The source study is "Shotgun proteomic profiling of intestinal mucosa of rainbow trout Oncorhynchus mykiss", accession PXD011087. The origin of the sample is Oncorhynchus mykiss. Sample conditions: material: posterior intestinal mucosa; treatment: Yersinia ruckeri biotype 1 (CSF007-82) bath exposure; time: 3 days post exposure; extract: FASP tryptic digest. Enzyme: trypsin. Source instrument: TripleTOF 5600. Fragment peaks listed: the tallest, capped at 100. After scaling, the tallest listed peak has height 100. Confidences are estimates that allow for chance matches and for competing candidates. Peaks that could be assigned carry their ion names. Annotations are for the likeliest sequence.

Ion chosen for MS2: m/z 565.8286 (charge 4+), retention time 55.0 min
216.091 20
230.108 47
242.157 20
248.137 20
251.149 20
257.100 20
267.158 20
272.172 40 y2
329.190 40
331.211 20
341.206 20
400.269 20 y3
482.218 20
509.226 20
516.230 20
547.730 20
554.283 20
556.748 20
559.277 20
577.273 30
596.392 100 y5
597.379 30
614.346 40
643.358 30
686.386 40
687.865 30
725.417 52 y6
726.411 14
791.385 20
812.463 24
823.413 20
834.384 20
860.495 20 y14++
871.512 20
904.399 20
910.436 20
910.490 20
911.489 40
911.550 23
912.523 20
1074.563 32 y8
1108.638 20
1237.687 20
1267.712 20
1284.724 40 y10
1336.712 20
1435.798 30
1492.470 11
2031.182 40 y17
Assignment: TQVVLLGHKPLYWEPVKPR, 0.90
PTMs: none | Error: -1.7 ppm | Explained intensity: 26% | Bonds covered: 8 of 18 | Protein match: Alpha-L-fucosidase (fuca2, A0A8C7RUE2) | Species: Oncorhynchus mykiss